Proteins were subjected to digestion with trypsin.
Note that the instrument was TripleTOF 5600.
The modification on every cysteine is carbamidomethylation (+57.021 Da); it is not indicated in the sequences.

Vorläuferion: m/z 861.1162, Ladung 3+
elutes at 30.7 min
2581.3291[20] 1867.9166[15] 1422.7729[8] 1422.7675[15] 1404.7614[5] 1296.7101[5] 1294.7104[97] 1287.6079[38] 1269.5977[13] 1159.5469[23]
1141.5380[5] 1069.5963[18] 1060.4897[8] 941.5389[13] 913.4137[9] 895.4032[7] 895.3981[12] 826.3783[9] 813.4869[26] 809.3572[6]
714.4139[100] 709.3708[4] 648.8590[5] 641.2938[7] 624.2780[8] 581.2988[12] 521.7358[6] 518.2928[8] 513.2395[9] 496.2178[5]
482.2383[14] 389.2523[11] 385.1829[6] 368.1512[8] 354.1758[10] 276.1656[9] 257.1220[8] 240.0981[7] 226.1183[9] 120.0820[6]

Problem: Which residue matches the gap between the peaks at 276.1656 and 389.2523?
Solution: The spacing of 113.0867 matches leucine or isoleucine (L/I), whose residue mass is 113.0841.

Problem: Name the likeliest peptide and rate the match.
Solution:
1. QQQQQGQSFVQPQQQVPVEITR | 0.90

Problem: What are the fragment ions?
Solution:
  276.1656 y2
  389.2523 y3
  518.2928 y4
  714.4139 y6
  813.4869 y7
  941.5389 y8
  1069.5963 y9
  1294.7104 y11
  1422.7675 y12
  257.1220 b2
  385.1829 b3
  513.2395 b4
  641.2938 b5
  826.3783 b7
  913.4137 b8
  1060.4897 b9
  1159.5469 b10
  1287.6079 b11
  1867.9166 b16
  1404.7614 y12-H2O
  240.0981 b2-NH3
  368.1512 b3-NH3
  496.2178 b4-NH3
  624.2780 b5-NH3
  809.3572 b7-NH3
  895.4032 b8-H2O
  1141.5380 b10-H2O
  1269.5977 b11-H2O
  226.1183 int QP
  354.1758 int QPQ
  482.2383 int QPQQ
  120.0820 immonium F

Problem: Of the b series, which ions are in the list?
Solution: b2, b3, b4, b5, b7, b8, b9, b10, b11 and b16.

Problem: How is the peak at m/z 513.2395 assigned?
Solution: The m/z 513.2395 peak is b4, meaning the first 4 residues (QQQQ), charge 1+.

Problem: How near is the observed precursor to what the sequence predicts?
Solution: Computed m/z 861.1088, giving +8.6 ppm error.

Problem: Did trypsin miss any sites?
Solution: There are none.